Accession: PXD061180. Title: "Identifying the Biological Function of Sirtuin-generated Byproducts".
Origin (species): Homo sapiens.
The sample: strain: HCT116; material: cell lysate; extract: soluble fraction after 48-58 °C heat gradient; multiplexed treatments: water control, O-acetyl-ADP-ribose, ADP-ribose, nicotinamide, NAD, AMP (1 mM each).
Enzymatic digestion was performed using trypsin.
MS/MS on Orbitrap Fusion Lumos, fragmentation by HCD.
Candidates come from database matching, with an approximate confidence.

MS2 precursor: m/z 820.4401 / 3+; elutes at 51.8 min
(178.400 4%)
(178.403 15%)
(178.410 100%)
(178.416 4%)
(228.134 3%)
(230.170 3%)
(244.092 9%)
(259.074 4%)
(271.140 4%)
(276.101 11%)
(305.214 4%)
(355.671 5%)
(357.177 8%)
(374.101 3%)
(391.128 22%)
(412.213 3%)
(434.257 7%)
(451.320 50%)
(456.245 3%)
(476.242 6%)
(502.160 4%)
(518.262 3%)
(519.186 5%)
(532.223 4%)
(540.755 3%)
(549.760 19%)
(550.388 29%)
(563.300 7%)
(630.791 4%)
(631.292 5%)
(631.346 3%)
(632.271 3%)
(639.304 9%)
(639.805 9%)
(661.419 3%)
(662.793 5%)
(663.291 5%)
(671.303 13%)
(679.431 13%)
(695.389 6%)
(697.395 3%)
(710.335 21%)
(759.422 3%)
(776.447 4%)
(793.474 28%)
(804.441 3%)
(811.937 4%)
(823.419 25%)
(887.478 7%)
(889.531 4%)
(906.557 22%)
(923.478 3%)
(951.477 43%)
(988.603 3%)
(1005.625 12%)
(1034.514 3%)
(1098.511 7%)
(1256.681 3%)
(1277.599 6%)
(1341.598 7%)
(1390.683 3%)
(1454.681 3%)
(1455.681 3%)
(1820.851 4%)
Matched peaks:
int LN 228.134
int QD 244.092
int QM[Oxidation] 276.101
whole tag 305.214
int QDI 357.177
int M[Oxidation]QD 391.128
b1 434.257
y1 451.320
int QDIV 456.245
int QM[Oxidation]QD 519.186
y2 550.388
b2 563.300
y3-H2O 661.419
y3 679.431
b3 710.335
b4-CH4SO 759.422
y4-NH3 776.447
y4 793.474
b4 823.419
b5-CH4SO 887.478
y5-NH3 889.531
y5 906.557
a5 923.478
b5 951.477
y6-NH3 988.603
y6 1005.625
b6-CH4SO 1034.514
b6 1098.511
b8-CH4SO 1277.599
b8 1341.598
b9-CH4SO 1390.683
b9 1454.681
b9 M+1 1455.681
Best match: [TMTpro]-EEM[Oxidation]LQM[Oxidation]QDIVLNEVK[TMTpro]
Conf.: almost certain, 99%
Modified residues: a TMTpro tag on the N-terminus, oxidation on M3, oxidation on M6 and a TMTpro tag on K15
Chemical formula: C93[13C]14H181N21[15N]4O35S2
Calculated mass: 2458.2944 Da
Intensity explained: 59%
Cleavages seen: 13 of 14
From protein: DNA polymerase beta (POLB, P06746)
Measured neutral mass: 2458.298 Da
Order taken from the database: Q7-D8